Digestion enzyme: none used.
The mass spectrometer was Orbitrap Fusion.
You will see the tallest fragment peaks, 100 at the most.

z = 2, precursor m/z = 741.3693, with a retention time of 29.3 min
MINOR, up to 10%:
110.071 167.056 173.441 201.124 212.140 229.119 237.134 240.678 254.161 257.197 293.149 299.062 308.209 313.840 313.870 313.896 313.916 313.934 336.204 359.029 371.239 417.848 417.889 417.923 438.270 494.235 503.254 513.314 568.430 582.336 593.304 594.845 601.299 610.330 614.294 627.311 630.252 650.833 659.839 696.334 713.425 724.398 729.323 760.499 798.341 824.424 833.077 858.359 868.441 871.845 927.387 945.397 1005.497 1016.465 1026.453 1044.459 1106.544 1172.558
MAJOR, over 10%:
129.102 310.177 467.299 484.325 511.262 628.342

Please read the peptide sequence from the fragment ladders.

In neutral form, the 2+ precursor at m/z 741.3693 has a mass of 1480.724 Da.

Series: y; read from: C-terminus; start: water plus a proton (19.018):
y2 310.177: +291.159 = a gap, perhaps K + Y
y3 438.270: +128.093 = K
y? 868.441: +430.171 = a stretch that the mass alone does not identify
y? 1005.497: +137.056 = H
y? 1106.544: +101.047 = T
Step from the final y ion to the whole peptide (MH+): 375.19 = a stretch that the mass alone does not identify

For the b series, read from the N-terminus and start from a proton (1.007):
b2 229.119: +228.112 = a gap, perhaps D + L/I, or E + V, or M + P
b? 614.294: +385.175 = a stretch that the mass alone does not identify
b? 729.323: +115.029 = D
b? 858.359: +129.036 = E
b? 945.397: +87.038 = S
b? 1044.459: +99.062 = V
b? 1172.558: +128.099 = K
Subtracting water and the last b ion from MH+: 291.16 = a gap, perhaps K + Y

Joining the ladders at b 229.119 and y 1106.544: 147.08 = F

Partial sequence: [228.112]FTHDESVK[291.159].

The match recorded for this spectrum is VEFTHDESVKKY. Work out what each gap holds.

- VE: calculated 228.111, observed 228.112
- KY: calculated 291.158, observed 291.159
The whole peptide comes to 1480.720 Da, against 1480.724 measured.

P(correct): 0.99
Assigned peaks: 310.177 (y2), 438.270 (y3), 868.441 (y7), 1005.497 (y8), 503.254 (y8^2), 1106.544 (y9), 627.311 (y10^2), 229.119 (b2), 614.294 (b5), 729.323 (b6), 858.359 (b7), 945.397 (b8), 1044.459 (b9), 1172.558 (b10), 650.833 (b11^2), 293.149 (y2-NH3), 927.387 (b8-H2O), 1026.453 (b9-H2O), 201.124 (a2), 1016.465 (a9), 110.071 (H immonium)